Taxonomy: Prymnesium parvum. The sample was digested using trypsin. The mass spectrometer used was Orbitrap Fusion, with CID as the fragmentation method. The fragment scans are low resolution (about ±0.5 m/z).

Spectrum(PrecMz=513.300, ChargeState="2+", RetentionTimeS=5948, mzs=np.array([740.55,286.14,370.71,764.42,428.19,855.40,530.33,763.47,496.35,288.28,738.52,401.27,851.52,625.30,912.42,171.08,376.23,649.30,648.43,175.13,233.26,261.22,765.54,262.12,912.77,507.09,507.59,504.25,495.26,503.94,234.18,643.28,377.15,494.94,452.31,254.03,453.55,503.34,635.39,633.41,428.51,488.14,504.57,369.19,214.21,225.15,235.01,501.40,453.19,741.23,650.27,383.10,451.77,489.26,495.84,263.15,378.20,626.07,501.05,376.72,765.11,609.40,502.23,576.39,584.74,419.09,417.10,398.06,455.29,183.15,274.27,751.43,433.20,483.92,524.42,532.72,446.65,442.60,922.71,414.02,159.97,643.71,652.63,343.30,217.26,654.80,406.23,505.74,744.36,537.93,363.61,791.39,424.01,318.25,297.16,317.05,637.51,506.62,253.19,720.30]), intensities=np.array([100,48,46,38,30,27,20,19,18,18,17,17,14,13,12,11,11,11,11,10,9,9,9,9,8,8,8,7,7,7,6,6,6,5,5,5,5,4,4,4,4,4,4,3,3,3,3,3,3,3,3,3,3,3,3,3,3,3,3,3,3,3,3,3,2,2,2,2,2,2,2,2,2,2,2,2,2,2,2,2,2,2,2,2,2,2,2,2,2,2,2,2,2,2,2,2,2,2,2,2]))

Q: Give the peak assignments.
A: y(1) = 175.13, y(2) = 288.28, y(3) = 401.27, y(4) = 530.33, y(6) = 740.55, y(6) 2+ = 370.71, y(7) = 855.40, y(7) 2+ = 428.19, y(8) = 912.42, b(2) = 171.08, b(3) = 286.14, b(4) = 383.10, b(5) = 496.35, b(6) = 625.30, b(7) = 738.52, b(8) = 851.52

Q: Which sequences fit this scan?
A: LGDPLELLR
Conf.: high
Other contenders: n/a

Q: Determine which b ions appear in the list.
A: b2, b3, b4, b5, b6, b7 and b8.